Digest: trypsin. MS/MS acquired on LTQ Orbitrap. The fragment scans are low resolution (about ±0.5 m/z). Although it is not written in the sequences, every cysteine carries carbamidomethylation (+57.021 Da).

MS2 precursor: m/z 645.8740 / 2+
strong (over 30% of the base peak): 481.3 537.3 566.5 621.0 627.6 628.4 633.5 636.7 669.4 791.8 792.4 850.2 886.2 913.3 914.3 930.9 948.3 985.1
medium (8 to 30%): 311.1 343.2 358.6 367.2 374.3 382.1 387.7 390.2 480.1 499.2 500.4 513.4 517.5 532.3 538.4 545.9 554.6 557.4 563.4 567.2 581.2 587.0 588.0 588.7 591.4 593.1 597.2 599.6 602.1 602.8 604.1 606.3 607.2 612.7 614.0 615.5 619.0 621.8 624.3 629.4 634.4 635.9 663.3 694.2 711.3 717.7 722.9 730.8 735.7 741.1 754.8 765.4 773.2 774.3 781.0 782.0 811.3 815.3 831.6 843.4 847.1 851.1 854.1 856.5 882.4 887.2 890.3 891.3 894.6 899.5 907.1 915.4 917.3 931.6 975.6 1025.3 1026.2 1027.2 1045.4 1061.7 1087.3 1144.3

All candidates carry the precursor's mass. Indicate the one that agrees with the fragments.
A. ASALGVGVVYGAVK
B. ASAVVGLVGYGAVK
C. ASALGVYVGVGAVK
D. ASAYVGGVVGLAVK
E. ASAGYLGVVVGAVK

A, which is ASALGVGVVYGAVK. The matched b and y ions number 15 for A, 9 for B, 12 for C, 6 for D and 7 for E.

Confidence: 0.99
Peaks accounted for: 792.4 (y8+), 636.7 (precursor-H2O++), 481.3 (b6-H2O+), 948.3 (y10+), 537.3 (y5+), 499.2 (b6+), 382.1 (b5-H2O+), 891.3 (y9+), 374.3 (y4+), 343.2 (b4+), 1061.7 (y11+), 899.5 (b10-H2O+), 538.4 (y5+ M+1), 1045.4 (b12+), 917.3 (b10+)